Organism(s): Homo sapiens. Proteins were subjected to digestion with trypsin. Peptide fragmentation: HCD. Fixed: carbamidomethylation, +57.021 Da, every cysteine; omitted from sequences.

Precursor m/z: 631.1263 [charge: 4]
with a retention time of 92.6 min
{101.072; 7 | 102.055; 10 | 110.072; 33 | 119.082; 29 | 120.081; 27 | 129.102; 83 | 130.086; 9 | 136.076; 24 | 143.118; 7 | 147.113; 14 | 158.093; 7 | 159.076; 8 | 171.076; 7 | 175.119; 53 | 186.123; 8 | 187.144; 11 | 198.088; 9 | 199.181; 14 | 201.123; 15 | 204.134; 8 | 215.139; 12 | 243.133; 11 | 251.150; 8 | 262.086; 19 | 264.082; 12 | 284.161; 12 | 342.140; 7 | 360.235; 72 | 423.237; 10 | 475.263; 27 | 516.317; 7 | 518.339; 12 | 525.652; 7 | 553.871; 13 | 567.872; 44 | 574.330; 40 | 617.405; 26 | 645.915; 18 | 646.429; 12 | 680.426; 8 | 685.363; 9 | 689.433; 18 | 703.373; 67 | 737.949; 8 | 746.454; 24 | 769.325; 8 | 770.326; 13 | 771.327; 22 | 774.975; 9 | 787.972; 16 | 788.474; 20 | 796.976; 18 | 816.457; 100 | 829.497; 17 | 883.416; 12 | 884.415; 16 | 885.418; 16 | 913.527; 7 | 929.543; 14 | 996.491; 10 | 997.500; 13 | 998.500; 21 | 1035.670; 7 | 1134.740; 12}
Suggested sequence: KIKDRLPLAVVGSNTIIEVN[+0.9840]GKR (almost certain, 99%)
PTMs: deamidation on N20; Matched intensity: 54%; Protein's organism: Homo sapiens; Measured neutral mass: 2520.476 Da; Residues the ladder does not order: K1-A9, G21-K22
Annotation:
{101.072; 7 <?> | 102.055; 10 <imm E> | 110.072; 33 <?> | 119.082; 29 <?> | 120.081; 27 <?> | 129.102; 83 <?> | 130.086; 9 <?> | 136.076; 24 <?> | 143.118; 7 <?> | 147.113; 14 <?> | 158.093; 7 <y1-NH3> | 159.076; 8 <?> | 171.076; 7 <?> | 175.119; 53 <y1> | 186.123; 8 <int. GK> | 187.144; 11 <int. TI-CO> | 198.088; 9 <?> | 199.181; 14 <?> | 201.123; 15 <?> | 204.134; 8 <?> | 215.139; 12 <int. TI> | 243.133; 11 <int. IE> | 251.150; 8 <?> | 262.086; 19 <?> | 264.082; 12 <?> | 284.161; 12 <?> | 342.140; 7 <?> | 360.235; 72 <y3> | 423.237; 10 <?> | 475.263; 27 <y4> | 516.317; 7 <?> | 518.339; 12 <b9++> | 525.652; 7 <?> | 553.871; 13 <?> | 567.872; 44 <b10++> | 574.330; 40 <y5> | 617.405; 26 <b11++> | 645.915; 18 <b12++> | 646.429; 12 <?> | 680.426; 8 <b13-H2O++> | 685.363; 9 <y6-H2O> | 689.433; 18 <b13++> | 703.373; 67 <y6> | 737.949; 8 <?> | 746.454; 24 <b14++> | 769.325; 8 <?> | 770.326; 13 <?> | 771.327; 22 <?> | 774.975; 9 <?> | 787.972; 16 <b15-H2O++> | 788.474; 20 <b15-H2O++ M+1> | 796.976; 18 <b15++> | 816.457; 100 <y7> | 829.497; 17 <?> | 883.416; 12 <?> | 884.415; 16 <?> | 885.418; 16 <?> | 913.527; 7 <?> | 929.543; 14 <y8> | 996.491; 10 <?> | 997.500; 13 <?> | 998.500; 21 <?> | 1035.670; 7 <b9> | 1134.740; 12 <b10>}